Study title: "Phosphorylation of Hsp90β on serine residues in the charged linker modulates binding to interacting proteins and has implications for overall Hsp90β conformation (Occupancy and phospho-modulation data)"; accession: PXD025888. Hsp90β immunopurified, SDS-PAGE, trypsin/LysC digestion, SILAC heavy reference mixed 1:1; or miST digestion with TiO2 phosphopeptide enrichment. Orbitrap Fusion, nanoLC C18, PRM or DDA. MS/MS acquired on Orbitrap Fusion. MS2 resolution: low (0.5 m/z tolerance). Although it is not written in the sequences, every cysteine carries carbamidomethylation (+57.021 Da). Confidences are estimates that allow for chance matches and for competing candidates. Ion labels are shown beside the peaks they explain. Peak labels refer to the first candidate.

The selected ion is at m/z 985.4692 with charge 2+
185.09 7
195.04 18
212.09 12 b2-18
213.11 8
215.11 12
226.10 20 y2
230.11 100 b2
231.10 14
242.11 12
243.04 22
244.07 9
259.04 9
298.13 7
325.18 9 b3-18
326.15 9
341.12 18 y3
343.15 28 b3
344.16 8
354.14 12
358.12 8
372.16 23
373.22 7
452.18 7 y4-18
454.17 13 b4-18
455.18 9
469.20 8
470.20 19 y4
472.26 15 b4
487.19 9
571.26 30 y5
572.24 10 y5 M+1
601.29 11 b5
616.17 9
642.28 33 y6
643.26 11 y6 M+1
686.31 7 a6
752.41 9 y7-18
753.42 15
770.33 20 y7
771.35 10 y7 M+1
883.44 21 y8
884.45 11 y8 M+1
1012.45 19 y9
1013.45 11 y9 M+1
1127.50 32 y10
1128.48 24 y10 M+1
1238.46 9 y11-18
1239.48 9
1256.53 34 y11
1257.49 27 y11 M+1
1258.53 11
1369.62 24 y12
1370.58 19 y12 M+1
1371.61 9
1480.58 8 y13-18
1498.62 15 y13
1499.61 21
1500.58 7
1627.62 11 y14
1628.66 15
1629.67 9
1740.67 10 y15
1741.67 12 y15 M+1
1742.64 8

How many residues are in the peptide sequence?
A total of 17 residues.

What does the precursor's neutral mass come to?
1968.924 Da, the result of (m/z minus 1.00728) times 2.

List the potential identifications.
TQLEELEDELQATEDAK[Label:13C(6)15N(2)]
Reliability: almost certain
Runners-up: n/a

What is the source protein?
Myosin-10 (MYH10, P35580), residues 1546 to 1562 (not unique: other genes encoding it, 2).

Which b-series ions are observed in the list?
b2, b3, b4 and b5.